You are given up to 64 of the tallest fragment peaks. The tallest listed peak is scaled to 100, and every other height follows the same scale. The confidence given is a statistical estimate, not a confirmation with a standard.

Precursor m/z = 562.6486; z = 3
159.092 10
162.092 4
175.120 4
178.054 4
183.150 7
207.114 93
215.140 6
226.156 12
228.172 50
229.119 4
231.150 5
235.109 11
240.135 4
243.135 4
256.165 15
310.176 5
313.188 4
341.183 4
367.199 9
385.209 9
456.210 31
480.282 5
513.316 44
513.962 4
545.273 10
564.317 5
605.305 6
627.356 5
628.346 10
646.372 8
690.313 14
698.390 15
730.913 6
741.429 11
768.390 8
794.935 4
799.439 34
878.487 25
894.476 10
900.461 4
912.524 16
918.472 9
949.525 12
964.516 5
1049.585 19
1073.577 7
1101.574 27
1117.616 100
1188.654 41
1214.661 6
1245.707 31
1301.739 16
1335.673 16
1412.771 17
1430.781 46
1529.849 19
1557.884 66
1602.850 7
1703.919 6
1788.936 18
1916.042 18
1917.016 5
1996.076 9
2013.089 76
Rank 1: [+57.0215]-VVEIAPAAHLDPQLR (confidence 45%)
Precursor neutral mass: 1684.924 Da
Fragment annotation:
159.092 10 (?)
162.092 4 (?)
175.120 4 (y1)
178.054 4 (?)
183.150 7 (?)
207.114 93 (?)
215.140 6 (?)
226.156 12 (?)
228.172 50 (a2)
229.119 4 (?)
231.150 5 (?)
235.109 11 (?)
240.135 4 (int(APA))
243.135 4 (?)
256.165 15 (b2)
310.176 5 (?)
313.188 4 (?)
341.183 4 (?)
367.199 9 (b3-H2O)
385.209 9 (b3)
456.210 31 (?)
480.282 5 (b4-H2O)
513.316 44 (y4)
513.962 4 (?)
545.273 10 (?)
564.317 5 (?)
605.305 6 (int(PAAHLD))
627.356 5 (?)
628.346 10 (y5)
646.372 8 (?)
690.313 14 (?)
698.390 15 (?)
730.913 6 (?)
741.429 11 (y6)
768.390 8 (?)
794.935 4 (?)
799.439 34 (?)
878.487 25 (y7)
894.476 10 (?)
900.461 4 (?)
912.524 16 (?)
918.472 9 (?)
949.525 12 (y8)
964.516 5 (?)
1049.585 19 (?)
1073.577 7 (?)
1101.574 27 (?)
1117.616 100 (y10)
1188.654 41 (y11)
1214.661 6 (?)
1245.707 31 (?)
1301.739 16 (y12)
1335.673 16 (?)
1412.771 17 (y13-H2O)
1430.781 46 (y13)
1529.849 19 (y14)
1557.884 66 (?)
1602.850 7 (?)
1703.919 6 (?)
1788.936 18 (?)
1916.042 18 (?)
1917.016 5 (?)
1996.076 9 (?)
2013.089 76 (?)

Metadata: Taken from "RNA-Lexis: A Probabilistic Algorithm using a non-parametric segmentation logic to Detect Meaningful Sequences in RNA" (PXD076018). The specimen is from Homo sapiens. The peptides come from proteins digested with trypsin. Spectra from Orbitrap Exploris 480. These are deconvoluted peaks, so an ion of higher charge, the precursor included, can appear at its 1+ m/z.